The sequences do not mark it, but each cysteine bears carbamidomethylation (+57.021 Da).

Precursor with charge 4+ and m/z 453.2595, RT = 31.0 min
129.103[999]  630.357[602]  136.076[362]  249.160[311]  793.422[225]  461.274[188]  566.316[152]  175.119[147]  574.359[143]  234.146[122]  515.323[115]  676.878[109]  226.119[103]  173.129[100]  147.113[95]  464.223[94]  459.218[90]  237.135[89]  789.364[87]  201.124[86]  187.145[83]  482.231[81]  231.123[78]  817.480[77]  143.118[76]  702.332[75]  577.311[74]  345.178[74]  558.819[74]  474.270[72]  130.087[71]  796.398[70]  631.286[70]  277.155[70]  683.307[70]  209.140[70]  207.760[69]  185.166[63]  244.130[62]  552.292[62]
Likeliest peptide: LTDKHVAEVDKLVQSK
P(correct): 99%
Elemental formula: C79H136N22O26
Monoisotopic mass: 1808.9996 Da
Mass error: +5.1 ppm
Explained intensity: 40%
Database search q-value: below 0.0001
Source protein: Ribosome-recycling factor (frr, A0AAW3N901)
Residues: 164-179
Order not shown by the fragments: T2-K4, H5-V6, A7-V9, D10-K11, V13-Q14
Marked peaks: y1-H2O+ (129.103) | y4+ (461.274) | y15+++ (566.316) | y5+ (574.359) | y2+ (234.146) | y12++ (676.878) | y1+ (147.113) | a2+ (187.145) | y7+ (817.480) | b5-H2O+ (577.311) | y3-NH3+ (345.178) | y10++ (558.819) | y1-NH3+ (130.087)

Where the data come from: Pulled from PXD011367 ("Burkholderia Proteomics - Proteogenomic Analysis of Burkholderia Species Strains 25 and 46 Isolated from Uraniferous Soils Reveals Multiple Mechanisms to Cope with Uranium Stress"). Organism of origin: Burkholderia sp. H5.7(2011). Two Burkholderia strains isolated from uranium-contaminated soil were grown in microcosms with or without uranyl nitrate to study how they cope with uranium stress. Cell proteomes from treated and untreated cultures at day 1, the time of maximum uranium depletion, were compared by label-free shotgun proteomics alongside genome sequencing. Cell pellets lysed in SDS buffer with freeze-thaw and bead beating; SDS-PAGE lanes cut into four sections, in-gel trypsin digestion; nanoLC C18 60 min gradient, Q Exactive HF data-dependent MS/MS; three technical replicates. Recorded for this sample: strain: SRS-46; genome: SAMN08567954; material: cells; treatment: uranyl nitrate; dose: 1000 µM uranium; time: 1 day; medium: 4 M medium with 0.04% yeast extract. The digest was prepared with trypsin.